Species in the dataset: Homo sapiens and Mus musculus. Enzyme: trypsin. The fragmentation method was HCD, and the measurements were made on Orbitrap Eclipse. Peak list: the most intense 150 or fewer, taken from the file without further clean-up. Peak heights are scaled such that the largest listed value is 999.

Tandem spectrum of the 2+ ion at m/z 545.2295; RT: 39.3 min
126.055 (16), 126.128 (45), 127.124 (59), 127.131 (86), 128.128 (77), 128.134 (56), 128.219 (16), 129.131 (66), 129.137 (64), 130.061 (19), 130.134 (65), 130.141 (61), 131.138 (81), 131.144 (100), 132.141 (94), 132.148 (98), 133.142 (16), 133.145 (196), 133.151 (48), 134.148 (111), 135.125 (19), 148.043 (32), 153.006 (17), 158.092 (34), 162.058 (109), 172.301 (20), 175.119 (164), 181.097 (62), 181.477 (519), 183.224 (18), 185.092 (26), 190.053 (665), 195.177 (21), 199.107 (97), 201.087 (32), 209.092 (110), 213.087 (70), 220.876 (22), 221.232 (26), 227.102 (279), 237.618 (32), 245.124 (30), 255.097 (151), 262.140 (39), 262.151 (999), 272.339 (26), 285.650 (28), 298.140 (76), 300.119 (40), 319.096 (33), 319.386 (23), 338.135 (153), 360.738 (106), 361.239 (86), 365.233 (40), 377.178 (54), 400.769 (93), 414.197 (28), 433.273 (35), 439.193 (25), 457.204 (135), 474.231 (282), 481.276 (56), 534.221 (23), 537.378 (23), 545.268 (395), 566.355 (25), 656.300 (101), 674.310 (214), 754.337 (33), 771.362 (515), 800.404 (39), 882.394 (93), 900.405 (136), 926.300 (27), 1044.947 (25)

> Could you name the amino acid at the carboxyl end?
Arginine [R].

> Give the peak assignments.
175.119 y1, 262.151 y2, 377.178 y3, 474.231 y4, 237.618 y4++, 674.310 y6, 771.362 y7, 900.405 y8, 190.053 b1, 319.096 b2, 158.092 y1-NH3, 245.124 y2-NH3, 457.204 y4-NH3, 656.300 y6-H2O, 754.337 y7-NH3, 882.394 y8-H2O, 255.097 b2-CH4SO, 162.058 a1, 185.092 int(PD-CO), 199.107 int(EP-CO), 201.087 int(EA), 209.092 int(EP-H2O), 213.087 int(PD), 227.102 int(EP), 298.140 int(PEA), 300.119 int(PDS), 126.128 reporter, 127.124 reporter, 127.131 reporter, 128.128 reporter, 128.134 reporter, 129.131 reporter, 129.137 reporter, 130.134 reporter, 130.141 reporter, 131.138 reporter, 131.144 reporter, 132.141 reporter, 132.148 reporter, 133.142 reporter, 133.145 reporter, 133.151 reporter, 134.148 reporter

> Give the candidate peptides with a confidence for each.
- [Acetyl]-M[Oxidation]EPEAPDSR 99%